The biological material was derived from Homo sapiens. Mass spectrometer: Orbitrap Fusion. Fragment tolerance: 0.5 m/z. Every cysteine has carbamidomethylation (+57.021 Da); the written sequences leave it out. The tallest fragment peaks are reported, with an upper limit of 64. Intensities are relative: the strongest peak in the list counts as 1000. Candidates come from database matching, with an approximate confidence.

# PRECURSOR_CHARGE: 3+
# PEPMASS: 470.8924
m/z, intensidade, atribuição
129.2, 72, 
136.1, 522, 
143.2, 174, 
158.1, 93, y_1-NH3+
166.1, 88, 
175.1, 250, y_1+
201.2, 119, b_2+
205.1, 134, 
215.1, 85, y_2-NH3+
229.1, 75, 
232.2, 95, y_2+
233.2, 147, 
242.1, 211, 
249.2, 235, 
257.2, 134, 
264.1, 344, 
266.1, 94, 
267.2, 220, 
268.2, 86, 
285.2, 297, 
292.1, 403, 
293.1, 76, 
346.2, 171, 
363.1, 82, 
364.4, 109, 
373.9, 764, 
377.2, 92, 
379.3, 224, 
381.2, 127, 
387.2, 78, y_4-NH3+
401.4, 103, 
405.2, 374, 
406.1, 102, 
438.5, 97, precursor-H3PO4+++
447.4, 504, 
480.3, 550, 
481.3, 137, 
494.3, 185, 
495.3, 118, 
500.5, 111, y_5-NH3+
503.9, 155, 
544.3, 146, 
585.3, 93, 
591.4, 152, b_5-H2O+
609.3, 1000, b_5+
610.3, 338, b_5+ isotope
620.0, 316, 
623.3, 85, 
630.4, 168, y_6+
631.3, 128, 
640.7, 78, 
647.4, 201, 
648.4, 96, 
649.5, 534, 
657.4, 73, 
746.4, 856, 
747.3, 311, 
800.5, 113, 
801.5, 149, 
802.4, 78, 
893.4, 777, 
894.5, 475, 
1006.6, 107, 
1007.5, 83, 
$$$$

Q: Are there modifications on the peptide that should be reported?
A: Yes. Modification entry: phosphorylation on T4.

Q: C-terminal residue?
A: R, arginine.

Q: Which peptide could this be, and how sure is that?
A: EAVT[Phospho]QGDILTAGR
Reliability: 0.99
Close rivals: none in contention

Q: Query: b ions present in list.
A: b2 and b5.